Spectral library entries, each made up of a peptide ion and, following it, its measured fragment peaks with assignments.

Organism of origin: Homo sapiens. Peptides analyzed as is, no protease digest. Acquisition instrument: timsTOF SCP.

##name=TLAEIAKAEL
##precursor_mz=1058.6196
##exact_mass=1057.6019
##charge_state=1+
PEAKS
201.086; 7 [AE internal]
286.178; 10 [b3]
314.172; 8 [y3-H2O]
387.230; 6 [a4]
397.210; 17
415.221; 96 [b4]
440.210; 6
441.239; 13
442.270; 14 [y4-H2O]
460.280; 43 [y4]
470.294; 6
482.294; 6
486.252; 22
498.294; 6
500.309; 25 [a5]
502.265; 16
510.292; 22 [b5-H2O]
513.304; 15 [y5-H2O]
528.305; 63 [b5]
531.314; 48 [y5]
553.339; 9
571.342; 10 [a6]
573.245; 5
581.329; 42 [b6-H2O]
584.345; 10
599.343; 40 [b6]
644.395; 9 [y6]
678.430; 5
685.355; 22
727.429; 19 [b7]
773.450; 6 [y7]
780.463; 10 [b8-H2O]
798.472; 100 [b8]
844.480; 7 [y8]
874.419; 6
899.531; 12 [a9]
927.518; 55 [b9]
945.544; 5
1041.567; 7 [precursor-NH3]
1060.534; 20
//
Confidence in the match: 0.99

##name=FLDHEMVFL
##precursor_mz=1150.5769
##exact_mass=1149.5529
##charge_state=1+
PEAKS
253.095; 2 [DH internal]
267.113; 3 [HE internal]
279.175; 2 [y2]
380.144; 3
382.137; 10 [DHE internal]
394.172; 2
467.247; 2
477.226; 2
485.254; 20 [a4]
495.222; 7 [LDHE internal]
497.221; 6 [HEMV internal]
505.214; 3
513.178; 6 [DHEM internal]
513.246; 28 [b4]
523.214; 5
534.215; 2
584.253; 4
596.270; 3
607.254; 3
612.248; 7
614.293; 28 [a5]
624.278; 5 [b5-H2O]
626.267; 6
632.245; 2
642.290; 100 [b5]
697.331; 11
725.324; 4
741.359; 5
745.335; 13 [a6]
755.321; 3 [b6-H2O]
759.317; 8
773.330; 76 [b6]
827.371; 3
844.408; 5 [a7]
872.402; 52 [b7]
874.408; 2
890.410; 3 [y7]
1003.466; 2
1019.474; 11 [b8]
1132.571; 2
//
Confidence in the match: 0.99

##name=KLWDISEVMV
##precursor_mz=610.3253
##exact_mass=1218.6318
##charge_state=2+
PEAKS
249.130; 3 [y2]
340.098; 3
348.198; 2 [y3]
447.194; 2 [SEVM internal]
473.192; 2
487.256; 2
530.278; 2
543.300; 2 [b4]
577.434; 2
585.619; 3
588.273; 13
600.854; 4
606.723; 3
607.422; 3
648.813; 2
654.386; 3
656.378; 8 [b5]
658.385; 3
674.581; 3
681.748; 2
684.640; 2
697.752; 4
730.371; 3
792.373; 2 [y7]
837.419; 2
854.363; 11
872.458; 43 [b7]
877.480; 3
917.381; 2
943.520; 7 [a8]
971.526; 83 [b8]
989.486; 7
1087.457; 4
1089.532; 11
1091.583; 2 [y9]
1102.567; 26 [b9]
1146.631; 9
1201.598; 16
1218.616; 92
1220.613; 100
//
Confidence in the match: 0.99